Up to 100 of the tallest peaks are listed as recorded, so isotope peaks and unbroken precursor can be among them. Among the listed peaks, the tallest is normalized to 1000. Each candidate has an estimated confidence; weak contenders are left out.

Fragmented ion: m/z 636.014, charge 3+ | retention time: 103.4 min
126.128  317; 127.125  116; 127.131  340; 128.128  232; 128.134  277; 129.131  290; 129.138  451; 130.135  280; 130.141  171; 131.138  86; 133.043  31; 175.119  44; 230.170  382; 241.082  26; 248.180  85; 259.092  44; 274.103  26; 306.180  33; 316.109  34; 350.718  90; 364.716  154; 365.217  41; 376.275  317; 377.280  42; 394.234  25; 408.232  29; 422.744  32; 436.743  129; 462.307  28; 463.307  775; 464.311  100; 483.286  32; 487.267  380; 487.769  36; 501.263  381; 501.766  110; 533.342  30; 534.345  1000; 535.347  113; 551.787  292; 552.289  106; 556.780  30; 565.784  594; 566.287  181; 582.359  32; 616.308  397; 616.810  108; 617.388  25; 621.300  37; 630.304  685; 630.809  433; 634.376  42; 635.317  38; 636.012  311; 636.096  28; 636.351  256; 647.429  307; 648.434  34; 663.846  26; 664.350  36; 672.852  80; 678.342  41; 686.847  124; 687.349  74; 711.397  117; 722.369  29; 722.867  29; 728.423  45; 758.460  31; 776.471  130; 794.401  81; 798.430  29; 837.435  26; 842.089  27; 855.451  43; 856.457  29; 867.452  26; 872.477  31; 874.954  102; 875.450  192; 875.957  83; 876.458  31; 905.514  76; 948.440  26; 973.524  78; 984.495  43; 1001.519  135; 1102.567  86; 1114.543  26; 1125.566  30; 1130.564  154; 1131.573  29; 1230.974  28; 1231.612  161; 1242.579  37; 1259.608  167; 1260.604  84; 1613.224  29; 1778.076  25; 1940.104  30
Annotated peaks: 376.275 y(1), 463.307 y(2), 534.345 y(3), 647.429 y(4), 776.471 y(5), 905.514 y(6), 728.423 b(4), 364.716 b(4)(2+), 408.232 b(5)(2+), 872.477 b(6), 436.743 b(6)(2+), 1001.519 b(7), 501.263 b(7)(2+), 1130.564 b(8), 565.784 b(8)(2+), 1259.608 b(9), 630.304 b(9)(2+), 686.847 b(10)(2+), 722.369 b(11)(2+), 758.460 y(5)-18, 483.286 b(2)-17, 582.359 b(3)-17, 711.397 b(4)-17, 798.430 b(5)-17, 855.451 b(6)-17, 984.495 b(7)-17, 556.780 b(8)-18(2+), 1242.579 b(9)-17, 621.300 b(9)-18(2+), 973.524 a(7), 1102.567 a(8), 1231.612 a(9), 636.012 prec(3+), 241.082 internal-EE-18, 259.092 internal-EE, 274.103 internal-ESG, 230.170 tag ion, 126.128 reporter ion, 127.125 reporter ion, 127.131 reporter ion, 128.128 reporter ion, 128.134 reporter ion, 129.131 reporter ion, 129.138 reporter ion, 130.135 reporter ion, 130.141 reporter ion, 131.138 reporter ion, 365.217 b(4)(2+) 13C, 377.280 y(1) 13C, 464.311 y(2) 13C, 501.766 b(7)(2+) 13C, 535.347 y(3) 13C, 566.287 b(8)(2+) 13C, 630.809 b(9)(2+) 13C, 636.351 prec(3+) 13C, 648.434 y(4) 13C, 687.349 b(10)(2+) 13C, 722.867 b(11)(2+) 13C, 856.457 b(6)-17 13C, 1131.573 b(8) 13C, 1260.604 b(9) 13C
Suggested sequence: (+229.16)-RNVESGEEELASK(+229.16) - confident, 99%
Modified residues: a TMT 6/10/11-plex tag on the N-terminus and a TMT 6/10/11-plex tag on K13
Matched intensity: 79%
Protein's organism: Homo sapiens
Observed mass: 1905.020 Da
Residues the ladder does not order: R1-E4

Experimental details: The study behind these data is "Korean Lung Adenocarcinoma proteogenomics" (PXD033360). Sample source (organism): Homo sapiens. Sample conditions: material: lung tissue; clinical group: never-smoker lung adenocarcinoma without EGFR or ALK alteration; extract: tryptic peptides, high-pH reversed-phase fraction, global proteome; fraction: 14. Protease: trypsin. Run on Q Exactive, fragmented with HCD.